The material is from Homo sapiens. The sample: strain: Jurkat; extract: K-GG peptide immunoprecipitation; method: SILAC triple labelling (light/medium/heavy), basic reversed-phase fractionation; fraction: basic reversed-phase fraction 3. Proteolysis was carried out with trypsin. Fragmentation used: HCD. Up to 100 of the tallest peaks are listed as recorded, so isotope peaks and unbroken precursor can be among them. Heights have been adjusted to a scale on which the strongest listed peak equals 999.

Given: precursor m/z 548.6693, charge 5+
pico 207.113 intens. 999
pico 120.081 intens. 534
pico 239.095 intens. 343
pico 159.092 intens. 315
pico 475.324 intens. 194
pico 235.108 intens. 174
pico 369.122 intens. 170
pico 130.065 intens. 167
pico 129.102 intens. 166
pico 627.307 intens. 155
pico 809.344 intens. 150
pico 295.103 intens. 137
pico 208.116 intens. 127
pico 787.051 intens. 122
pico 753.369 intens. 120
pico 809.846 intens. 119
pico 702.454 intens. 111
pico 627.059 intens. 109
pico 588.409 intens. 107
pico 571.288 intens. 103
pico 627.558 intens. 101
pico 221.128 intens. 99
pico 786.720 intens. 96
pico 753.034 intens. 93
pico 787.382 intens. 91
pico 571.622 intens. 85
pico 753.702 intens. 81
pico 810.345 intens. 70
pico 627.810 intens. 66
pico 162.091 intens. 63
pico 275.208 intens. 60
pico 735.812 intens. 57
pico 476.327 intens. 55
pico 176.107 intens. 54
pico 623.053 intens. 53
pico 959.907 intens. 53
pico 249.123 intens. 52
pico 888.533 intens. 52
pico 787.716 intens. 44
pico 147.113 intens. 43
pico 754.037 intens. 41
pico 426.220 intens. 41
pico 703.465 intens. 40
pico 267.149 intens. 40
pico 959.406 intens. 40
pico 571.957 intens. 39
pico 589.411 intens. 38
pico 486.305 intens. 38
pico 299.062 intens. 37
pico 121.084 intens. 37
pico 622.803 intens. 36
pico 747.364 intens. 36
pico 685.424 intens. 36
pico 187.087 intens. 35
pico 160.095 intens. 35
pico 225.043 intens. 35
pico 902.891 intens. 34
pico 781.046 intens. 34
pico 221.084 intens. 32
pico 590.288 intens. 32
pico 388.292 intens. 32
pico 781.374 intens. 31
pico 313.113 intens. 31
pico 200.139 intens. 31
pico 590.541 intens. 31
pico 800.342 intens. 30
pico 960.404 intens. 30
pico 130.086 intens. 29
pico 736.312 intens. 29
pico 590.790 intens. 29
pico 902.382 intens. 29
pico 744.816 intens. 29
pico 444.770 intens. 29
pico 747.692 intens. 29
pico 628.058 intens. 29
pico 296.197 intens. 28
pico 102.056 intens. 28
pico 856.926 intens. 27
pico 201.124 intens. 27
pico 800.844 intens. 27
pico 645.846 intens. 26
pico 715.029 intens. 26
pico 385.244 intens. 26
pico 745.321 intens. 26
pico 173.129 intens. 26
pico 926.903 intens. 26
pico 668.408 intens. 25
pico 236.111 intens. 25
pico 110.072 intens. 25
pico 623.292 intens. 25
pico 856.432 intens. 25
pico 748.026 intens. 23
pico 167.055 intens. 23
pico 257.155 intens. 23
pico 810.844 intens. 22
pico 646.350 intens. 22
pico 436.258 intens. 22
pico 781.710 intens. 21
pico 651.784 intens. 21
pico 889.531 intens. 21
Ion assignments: 102.06: imm E, 110.07: imm H, 120.08: imm F, 121.08: imm F 13C, 129.10: y1-H2O+, 130.09: y1-NH3+, 147.11: y1+, 159.09: imm W, 160.10: imm W 13C, 173.13: internal-LS-CO, 201.12: internal-LS, 207.11: a2+, 208.12: a2+ 13C, 221.13: internal-FT-CO, 235.11: b2+, 236.11: b2+ 13C, 249.12: internal-FT, 275.21: y2+, 388.29: y3+, 436.26: y7-NH3++, 444.77: y7++, 475.32: y4+, 476.33: y4+ 13C, 588.41: y5+, 589.41: y5+ 13C, 645.85: y10++, 646.35: y10++ 13C, 685.42: y6-NH3+, 702.45: y6+, 753.03: y18+++, 753.37: y18+++ 13C, 753.70: y18+++ 13C2, 754.04: y18+++ 13C3, 786.72: y19+++, 787.05: y19+++ 13C, 787.38: y19+++ 13C2, 787.72: y19+++ 13C3, 888.53: y7+, 889.53: y7+ 13C
Peptide matches: {"SFFTDDDKQDHLSWEWNLSIKK": "firm"}
Modifications: none; Chemical formula: C125H179N31O39; Mass error: +4.5 ppm; Matched intensity: 56%; Residues the ladder does not order: S1-F2, D5-L12, S13-E15